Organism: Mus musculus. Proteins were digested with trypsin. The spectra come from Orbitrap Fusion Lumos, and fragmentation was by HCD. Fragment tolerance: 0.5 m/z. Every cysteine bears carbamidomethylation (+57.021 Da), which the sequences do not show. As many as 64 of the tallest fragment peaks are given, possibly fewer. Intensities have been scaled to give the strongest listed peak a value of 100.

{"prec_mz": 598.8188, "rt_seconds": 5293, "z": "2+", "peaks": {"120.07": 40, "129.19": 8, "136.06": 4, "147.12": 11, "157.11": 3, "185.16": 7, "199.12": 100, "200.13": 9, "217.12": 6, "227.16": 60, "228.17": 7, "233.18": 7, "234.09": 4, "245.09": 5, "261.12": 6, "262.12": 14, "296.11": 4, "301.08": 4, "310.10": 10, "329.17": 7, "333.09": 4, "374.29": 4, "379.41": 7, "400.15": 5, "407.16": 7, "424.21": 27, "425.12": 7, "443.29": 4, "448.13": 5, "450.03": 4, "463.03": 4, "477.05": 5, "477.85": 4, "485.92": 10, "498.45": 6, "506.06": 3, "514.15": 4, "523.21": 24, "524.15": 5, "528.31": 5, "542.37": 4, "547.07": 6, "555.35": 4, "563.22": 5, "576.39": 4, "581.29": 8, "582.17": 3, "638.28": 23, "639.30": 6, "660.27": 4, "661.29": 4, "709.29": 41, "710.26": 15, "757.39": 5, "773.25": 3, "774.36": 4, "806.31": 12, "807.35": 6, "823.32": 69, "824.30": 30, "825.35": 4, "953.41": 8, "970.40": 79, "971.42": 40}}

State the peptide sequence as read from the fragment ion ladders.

Precursor record: m/z 598.8188 | charge 2+ | neutral mass 1195.623 Da.

The y ladder begins at 19.018 (water plus a proton) and is read from the C-terminus:
y1 147.12: +128.10 = K/Q
y2 310.10: +162.98 = Y
y3 424.21: +114.11 = N
y4 523.21: +99.00 = V
y5 638.28: +115.07 = D
y6 709.29: +71.01 = A
y7 823.32: +114.03 = N
y8 970.40: +147.08 = F
MH+ minus the last y ion: 226.23 = possibly E + P, or L/I + L/I

b series, reading in from the N-terminus, initial value a proton (1.007):
b2 227.16: +226.15 = possibly E + P, or L/I + L/I
b3 374.29: +147.13 = F

Together the steps give <gap 226.15>FNADVNY(K/Q), with each open stretch written as its mass.

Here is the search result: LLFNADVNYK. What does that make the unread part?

- LL: calculated 226.168, observed 226.15
The peptide's calculated mass is 1195.624 Da.

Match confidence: 99%
Peak assignments:
m/z 147.12: y1+
m/z 310.10: y2+
m/z 424.21: y3+
m/z 523.21: y4+
m/z 638.28: y5+
m/z 709.29: y6+
m/z 823.32: y7+
m/z 970.40: y8+
m/z 485.92: y8++
m/z 227.16: b2+
m/z 374.29: b3+
m/z 407.16: y3-NH3+
m/z 806.31: y7-NH3+
m/z 953.41: y8-NH3+
m/z 199.12: a2+
m/z 120.07: immonium F
m/z 136.06: immonium Y
m/z 425.12: y3+ M+1
m/z 524.15: y4+ M+1
m/z 639.30: y5+ M+1
m/z 710.26: y6+ M+1
m/z 807.35: y7-NH3+ M+1
m/z 824.30: y7+ M+1
m/z 971.42: y8+ M+1